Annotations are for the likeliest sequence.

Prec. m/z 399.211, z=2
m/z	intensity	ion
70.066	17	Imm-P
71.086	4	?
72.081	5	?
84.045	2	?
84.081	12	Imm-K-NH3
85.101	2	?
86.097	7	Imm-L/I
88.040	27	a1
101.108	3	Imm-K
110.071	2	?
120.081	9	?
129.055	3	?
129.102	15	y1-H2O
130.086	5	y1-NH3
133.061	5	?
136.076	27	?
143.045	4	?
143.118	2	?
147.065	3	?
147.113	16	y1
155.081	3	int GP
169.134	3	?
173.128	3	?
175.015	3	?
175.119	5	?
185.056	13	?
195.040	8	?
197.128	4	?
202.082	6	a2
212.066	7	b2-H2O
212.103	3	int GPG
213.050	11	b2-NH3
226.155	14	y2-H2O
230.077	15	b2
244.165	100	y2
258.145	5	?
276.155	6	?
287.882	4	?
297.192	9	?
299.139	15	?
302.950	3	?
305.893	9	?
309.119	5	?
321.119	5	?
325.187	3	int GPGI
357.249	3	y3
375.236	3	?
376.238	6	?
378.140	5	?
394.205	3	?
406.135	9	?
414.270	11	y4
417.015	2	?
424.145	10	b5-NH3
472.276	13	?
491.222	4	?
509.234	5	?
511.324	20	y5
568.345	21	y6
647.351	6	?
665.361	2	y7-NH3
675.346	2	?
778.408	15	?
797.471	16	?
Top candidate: DNGPGIPK
ID confidence: 0.99
Modifications: none
Calculated monoisotopic mass: 796.4079 Da
Explained intensity: 56%
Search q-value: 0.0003
Organism: Nitrososphaera viennensis

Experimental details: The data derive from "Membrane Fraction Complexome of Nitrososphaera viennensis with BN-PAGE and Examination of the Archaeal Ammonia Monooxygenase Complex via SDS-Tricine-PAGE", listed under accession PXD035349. Biological source: Nitrososphaera viennensis EN76. The sample: strain: EN76; material: membrane fraction; medium: freshwater medium with ammonium chloride and pyruvate; setting: continuous bioreactor culture; extract: n-dodecyl-beta-D-maltoside solubilised membrane proteins, gel bands. The digest was prepared with trypsin. The measurements were made on Q Exactive HF. Fragments with a clear isotope pattern were recalculated as singly charged ions.